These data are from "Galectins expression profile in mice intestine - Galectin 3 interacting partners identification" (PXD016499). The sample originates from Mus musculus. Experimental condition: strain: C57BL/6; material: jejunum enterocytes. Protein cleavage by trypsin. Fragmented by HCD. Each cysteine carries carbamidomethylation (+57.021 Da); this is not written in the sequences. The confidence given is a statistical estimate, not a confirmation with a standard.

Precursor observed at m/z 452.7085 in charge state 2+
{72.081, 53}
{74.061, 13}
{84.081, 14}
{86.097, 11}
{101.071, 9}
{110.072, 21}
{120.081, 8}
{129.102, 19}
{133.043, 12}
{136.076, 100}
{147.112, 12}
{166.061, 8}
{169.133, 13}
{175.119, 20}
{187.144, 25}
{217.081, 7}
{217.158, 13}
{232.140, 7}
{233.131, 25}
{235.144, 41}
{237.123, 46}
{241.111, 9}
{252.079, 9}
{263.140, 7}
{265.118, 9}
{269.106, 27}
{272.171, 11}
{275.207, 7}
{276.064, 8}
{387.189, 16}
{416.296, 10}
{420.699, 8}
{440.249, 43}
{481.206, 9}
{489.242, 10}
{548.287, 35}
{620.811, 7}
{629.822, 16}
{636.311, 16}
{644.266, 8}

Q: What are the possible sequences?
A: MHFQEGR
P(correct): 98%

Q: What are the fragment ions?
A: {"imm. Q": 101.071, "imm. H": 110.072, "imm. F": 120.081, "y1": 175.119, "y2": 232.140, "a2": 241.111, "b2": 269.106, "y6^2": 387.189, "y4": 489.242, "y5": 636.311}

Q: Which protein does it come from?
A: Cdc42-interacting protein 4 (Trip10, Q8CJ53), residues 115 to 121.

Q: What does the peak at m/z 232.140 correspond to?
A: The peak at m/z 232.140 is assigned to y2, which represents the last 2 residues (GR), charge 1+.